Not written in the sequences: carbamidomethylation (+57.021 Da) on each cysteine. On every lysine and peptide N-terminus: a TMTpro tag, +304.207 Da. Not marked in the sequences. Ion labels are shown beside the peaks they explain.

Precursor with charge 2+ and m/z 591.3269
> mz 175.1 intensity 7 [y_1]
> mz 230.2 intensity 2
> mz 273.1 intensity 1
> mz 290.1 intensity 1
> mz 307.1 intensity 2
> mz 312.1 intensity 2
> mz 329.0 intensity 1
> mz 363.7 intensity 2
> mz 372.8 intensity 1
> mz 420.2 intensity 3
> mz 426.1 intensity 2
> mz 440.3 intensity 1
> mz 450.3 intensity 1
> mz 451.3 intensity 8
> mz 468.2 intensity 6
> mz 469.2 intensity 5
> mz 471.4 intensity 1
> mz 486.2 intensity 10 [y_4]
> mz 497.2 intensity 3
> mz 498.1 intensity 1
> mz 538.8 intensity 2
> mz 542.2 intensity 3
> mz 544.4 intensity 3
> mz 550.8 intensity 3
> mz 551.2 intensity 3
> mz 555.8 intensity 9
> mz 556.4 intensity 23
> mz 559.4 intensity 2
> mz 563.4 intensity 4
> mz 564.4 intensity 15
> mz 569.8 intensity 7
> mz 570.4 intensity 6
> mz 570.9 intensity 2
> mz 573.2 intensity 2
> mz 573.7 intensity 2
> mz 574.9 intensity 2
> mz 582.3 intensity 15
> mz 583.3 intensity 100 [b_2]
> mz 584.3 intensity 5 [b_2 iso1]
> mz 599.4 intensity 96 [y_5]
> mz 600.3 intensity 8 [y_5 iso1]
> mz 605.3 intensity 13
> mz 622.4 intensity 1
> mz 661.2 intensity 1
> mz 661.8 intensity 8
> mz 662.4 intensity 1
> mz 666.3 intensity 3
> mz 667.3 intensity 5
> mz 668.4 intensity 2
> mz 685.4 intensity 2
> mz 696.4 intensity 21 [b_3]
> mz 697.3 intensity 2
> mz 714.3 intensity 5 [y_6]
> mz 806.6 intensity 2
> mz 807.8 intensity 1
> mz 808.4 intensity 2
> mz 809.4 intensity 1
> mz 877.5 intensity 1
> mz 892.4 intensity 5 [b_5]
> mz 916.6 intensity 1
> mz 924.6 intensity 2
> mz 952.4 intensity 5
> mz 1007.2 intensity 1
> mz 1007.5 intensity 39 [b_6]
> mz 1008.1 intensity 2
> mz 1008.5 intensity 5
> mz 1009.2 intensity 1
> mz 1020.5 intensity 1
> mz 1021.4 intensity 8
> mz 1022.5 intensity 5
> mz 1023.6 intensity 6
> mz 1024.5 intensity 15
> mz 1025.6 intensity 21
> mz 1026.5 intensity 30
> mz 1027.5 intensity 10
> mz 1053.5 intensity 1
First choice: YDIPVDR, very high, 99%
Calculated mass: 1180.6413 Da; Mass error: -1.7 ppm; Intensity explained: 49%; From protein: N-acetylmuramoyl-L-alanine amidase (KY5_5644c, A0A291QGD0); Neutral mass: 1180.639 Da

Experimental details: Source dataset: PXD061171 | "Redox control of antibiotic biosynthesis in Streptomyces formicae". Sample source (organism): Streptomyces formicae. Sample conditions: material: whole-cell biomass; medium: SFM agar; time: 5 days growth. Proteolysis was carried out with trypsin. Spectra were acquired by CID fragmentation; the instrument was Orbitrap Eclipse. The fragment scans are low resolution (about ±0.5 m/z).